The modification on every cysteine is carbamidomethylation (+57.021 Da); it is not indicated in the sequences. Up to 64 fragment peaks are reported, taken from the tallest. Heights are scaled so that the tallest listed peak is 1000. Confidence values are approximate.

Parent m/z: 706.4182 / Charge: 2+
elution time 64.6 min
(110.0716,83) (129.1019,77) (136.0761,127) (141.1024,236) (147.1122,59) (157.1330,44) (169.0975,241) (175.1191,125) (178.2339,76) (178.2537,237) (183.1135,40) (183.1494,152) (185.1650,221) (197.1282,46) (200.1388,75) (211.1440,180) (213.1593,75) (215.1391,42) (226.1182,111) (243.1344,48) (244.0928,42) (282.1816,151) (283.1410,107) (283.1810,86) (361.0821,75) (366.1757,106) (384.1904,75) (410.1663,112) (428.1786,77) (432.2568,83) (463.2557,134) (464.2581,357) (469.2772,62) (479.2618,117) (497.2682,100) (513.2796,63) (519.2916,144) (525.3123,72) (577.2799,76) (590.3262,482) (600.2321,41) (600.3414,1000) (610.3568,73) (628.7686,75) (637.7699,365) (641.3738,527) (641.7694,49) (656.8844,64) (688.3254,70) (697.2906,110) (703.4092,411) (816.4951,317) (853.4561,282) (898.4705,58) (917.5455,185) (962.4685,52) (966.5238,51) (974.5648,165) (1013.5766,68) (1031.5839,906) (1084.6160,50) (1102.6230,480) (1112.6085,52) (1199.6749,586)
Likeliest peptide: VLPAGGTLIASGISR [secure]
Molecular formula: C62H110N18O19 | Calculated monoisotopic mass: 1410.8195 Da | Error: +1.7 ppm | Share of listed intensity explained: 62% | Bonds covered: 12 of 14 | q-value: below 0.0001 | Neutral mass: 1410.822 Da | Stretches of unproven order: G12-S14
Fragment annotation:
mz,ion
175.12,y1+
432.26,y4+
519.29,y5+
590.33,y6+
703.41,y7+
816.50,y8+
917.55,y9+
974.56,y10+
1031.58,y11+
1102.62,y12+
1199.67,y13+
600.34,y13++
656.88,y14++
213.16,b2+
1013.58,y11-H2O+
1084.62,y12-H2O+
185.17,a2+
141.10,int PA-CO
169.10,int PA
183.15,int LP-CO
197.13,int TL-H2O
211.14,int LP
215.14,int TL
226.12,int PAG
282.18,int LPA
283.14,int PAGG
384.19,int PAGGT

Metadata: The sample originates from Moorella thermoacetica ATCC 39073. Sample details: strain: ATCC 39073. Proteolytic enzyme: trypsin. How were the spectra acquired? On Orbitrap Fusion Lumos, using HCD.